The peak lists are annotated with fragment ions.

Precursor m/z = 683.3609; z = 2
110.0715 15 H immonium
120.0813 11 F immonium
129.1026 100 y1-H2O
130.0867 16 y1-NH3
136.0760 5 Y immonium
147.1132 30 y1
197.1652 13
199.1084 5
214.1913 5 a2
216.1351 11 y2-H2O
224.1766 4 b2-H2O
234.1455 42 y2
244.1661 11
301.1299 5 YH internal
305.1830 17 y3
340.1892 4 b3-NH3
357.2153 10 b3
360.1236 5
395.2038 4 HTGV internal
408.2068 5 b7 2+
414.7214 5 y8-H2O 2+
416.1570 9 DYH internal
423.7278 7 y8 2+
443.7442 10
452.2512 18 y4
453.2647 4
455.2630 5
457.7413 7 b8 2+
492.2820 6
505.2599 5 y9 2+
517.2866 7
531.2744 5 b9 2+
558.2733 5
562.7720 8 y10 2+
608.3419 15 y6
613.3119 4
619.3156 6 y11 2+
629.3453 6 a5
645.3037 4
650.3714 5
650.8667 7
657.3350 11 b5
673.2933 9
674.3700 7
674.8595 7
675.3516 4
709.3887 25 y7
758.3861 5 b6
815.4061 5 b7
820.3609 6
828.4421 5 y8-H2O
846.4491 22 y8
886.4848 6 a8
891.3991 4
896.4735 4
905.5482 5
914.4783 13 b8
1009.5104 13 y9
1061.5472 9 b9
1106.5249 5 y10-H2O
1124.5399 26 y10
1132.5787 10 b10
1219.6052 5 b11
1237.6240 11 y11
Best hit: KIDYHTGVFASK
Assignment confidence: high, 99%
Backbone bonds with an ion: 11 of 11; Neutral mass: 1364.707 Da; Order taken from the database: none

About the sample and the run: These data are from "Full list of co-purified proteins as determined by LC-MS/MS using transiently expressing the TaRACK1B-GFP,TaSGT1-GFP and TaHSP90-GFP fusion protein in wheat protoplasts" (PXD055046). Sample organism: Triticum aestivum. Experimental condition: material: protoplasts; genotype: transient expression of TaSGT1-GFP; treatment: bait TaSGT1-GFP; time: 16 h after transfection; extract: immunoprecipitation eluate. Protein digestion was performed with trypsin. Frag. method: HCD.